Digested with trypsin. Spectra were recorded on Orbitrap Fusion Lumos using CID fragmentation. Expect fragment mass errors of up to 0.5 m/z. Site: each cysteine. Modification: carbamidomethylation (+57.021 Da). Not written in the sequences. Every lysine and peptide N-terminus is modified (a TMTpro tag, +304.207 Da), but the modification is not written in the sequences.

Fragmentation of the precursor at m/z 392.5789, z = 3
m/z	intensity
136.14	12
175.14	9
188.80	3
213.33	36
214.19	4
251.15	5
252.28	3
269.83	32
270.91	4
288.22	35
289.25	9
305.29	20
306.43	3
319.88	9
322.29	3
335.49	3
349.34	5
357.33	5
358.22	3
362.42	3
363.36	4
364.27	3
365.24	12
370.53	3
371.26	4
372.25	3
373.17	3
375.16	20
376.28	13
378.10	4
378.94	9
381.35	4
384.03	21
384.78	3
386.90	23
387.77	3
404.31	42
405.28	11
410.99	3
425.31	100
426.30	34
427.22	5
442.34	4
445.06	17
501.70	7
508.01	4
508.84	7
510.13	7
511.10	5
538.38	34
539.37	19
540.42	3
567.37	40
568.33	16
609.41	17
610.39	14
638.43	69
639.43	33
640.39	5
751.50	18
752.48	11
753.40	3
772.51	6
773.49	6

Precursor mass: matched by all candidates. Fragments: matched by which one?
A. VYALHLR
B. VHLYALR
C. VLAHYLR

A = VYALHLR. Matched ions (b and y): 16 for A, 8 for B and 8 for C.

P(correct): 99%
Fragment annotation: 136.14 Imm-Y | 175.14 y1 | 213.33 y3²⁺ | 269.83 y4²⁺ | 288.22 y2 | 305.29 y5²⁺ | 319.88 b3²⁺ | 404.31 b1 | 405.28 b1+i | 425.31 y3 | 426.30 y3+i | 445.06 b5²⁺ | 538.38 y4 | 567.37 b2 | 568.33 b2+i | 609.41 y5 | 638.43 b3 | 639.43 b3+i | 751.50 b4 | 752.48 b4+i | 772.51 y6